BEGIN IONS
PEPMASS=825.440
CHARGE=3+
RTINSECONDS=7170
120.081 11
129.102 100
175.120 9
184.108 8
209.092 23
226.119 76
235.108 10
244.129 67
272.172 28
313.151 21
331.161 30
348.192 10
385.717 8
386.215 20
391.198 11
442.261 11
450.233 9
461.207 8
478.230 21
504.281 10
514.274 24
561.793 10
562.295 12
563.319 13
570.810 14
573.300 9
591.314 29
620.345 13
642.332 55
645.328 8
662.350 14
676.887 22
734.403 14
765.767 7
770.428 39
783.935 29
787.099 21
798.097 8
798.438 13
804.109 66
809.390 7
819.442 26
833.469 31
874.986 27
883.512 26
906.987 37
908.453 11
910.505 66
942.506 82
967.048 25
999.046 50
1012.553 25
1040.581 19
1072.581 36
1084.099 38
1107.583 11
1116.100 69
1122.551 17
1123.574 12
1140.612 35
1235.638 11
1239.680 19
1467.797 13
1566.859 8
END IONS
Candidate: DKSFLAM(+15.99)VVDIVQELKQQNPR
Match confidence: near certain, 99%
Modified residues: oxidation on M7 | Chemical formula: C108H180N30O34S | Calculated mass: 2473.2999 Da | Protein match: Pyridoxal kinase (PDXK, O00764) | Precursor neutral mass: 2473.298 Da | Order taken from the database: none
Annotation: 120.08: F immonium | 175.12: y1 | 226.12: b2-H2O | 235.11: internal-SF | 244.13: b2 | 272.17: y2 | 313.15: b3-H2O | 331.16: b3 | 348.19: internal-SFL | 385.72: y6++ | 386.22: y3 | 442.26: y7++ | 450.23: a4 | 461.21: b4-NH3 | 478.23: b4 | 514.27: y4 | 562.30: y9-NH3++ | 563.32: a5 | 570.81: y9++ | 573.30: b5-H2O | 591.31: b5 | 620.35: y10++ | 642.33: y5 | 645.33: b6-NH3 | 662.35: b6 | 676.89: y11++ | 734.40: y12++ | 770.43: y6 | 783.94: y13++ | 787.10: y20+++ | 804.11: prec-CH4SO+++ | 809.39: b7 | 819.44: prec-H2O+++ | 833.47: y14++ | 874.99: y15-CH4SO++ | 883.51: y7 | 906.99: y15++ | 908.45: b8 | 910.51: y16-CH4SO++ | 942.51: y16++ | 967.05: y17-CH4SO++ | 999.05: y17++ | 1012.55: y8 | 1040.58: y18-CH4SO++ | 1072.58: y18++ | 1084.10: y19-CH4SO++ | 1107.58: y19-NH3++ | 1116.10: y19++ | 1122.55: b10 | 1140.61: y9 | 1235.64: b11 | 1239.68: y10 | 1467.80: y12 | 1566.86: y13

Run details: In terms of species, the sample is from Homo sapiens. Experimental condition: material: cultured breast cancer cells. Proteolysis was carried out with trypsin. Precursors were fragmented using HCD.